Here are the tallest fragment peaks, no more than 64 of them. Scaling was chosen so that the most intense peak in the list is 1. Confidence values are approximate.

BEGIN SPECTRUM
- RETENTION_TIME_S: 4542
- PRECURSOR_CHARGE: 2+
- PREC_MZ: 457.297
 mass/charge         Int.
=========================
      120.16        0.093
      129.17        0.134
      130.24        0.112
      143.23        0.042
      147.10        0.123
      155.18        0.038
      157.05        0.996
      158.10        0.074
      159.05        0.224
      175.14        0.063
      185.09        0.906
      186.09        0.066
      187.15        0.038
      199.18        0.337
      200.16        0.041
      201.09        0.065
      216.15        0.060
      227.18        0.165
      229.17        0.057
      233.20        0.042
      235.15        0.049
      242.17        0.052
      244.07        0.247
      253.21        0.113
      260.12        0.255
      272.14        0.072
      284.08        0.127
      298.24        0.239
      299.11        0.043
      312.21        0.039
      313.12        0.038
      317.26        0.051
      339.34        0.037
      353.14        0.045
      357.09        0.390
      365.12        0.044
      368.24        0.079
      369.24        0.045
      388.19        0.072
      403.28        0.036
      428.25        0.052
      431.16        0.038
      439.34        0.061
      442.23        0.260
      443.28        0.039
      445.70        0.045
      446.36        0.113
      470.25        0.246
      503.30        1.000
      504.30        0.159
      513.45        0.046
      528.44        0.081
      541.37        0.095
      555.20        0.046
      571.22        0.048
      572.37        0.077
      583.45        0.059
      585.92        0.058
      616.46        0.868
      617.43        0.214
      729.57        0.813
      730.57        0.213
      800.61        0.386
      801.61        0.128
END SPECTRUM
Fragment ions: 129.17: y1-H2O; 147.10: y1; 157.05: a2; 159.05: immonium W; 185.09: b2; 242.17: y2-H2O; 260.12: y2; 298.24: b3; 428.25: y3-H2O; 446.36: y3; 503.30: y4; 504.30: y4 isotope; 616.46: y5; 617.43: y5 isotope; 729.57: y6; 730.57: y6 isotope; 800.61: y7; 801.61: y7 isotope
Sequence: LAIIGWIK
Chance of being right: 99%
Molecular formula: C46H76N10O9; Calculated mass: 912.5797 Da; Backbone bonds with an ion: 7 of 7; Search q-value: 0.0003

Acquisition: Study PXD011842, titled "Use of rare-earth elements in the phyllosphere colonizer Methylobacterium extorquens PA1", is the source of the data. Sampled organism(s): Methylorubrum extorquens PA1. Sample conditions: strain: PA1; material: bacterial cells. Digestion of the proteins employed trypsin. The peptide ions were fragmented by HCD; the mass spectrometer was Orbitrap Fusion. Fragment tolerance: 0.5 m/z.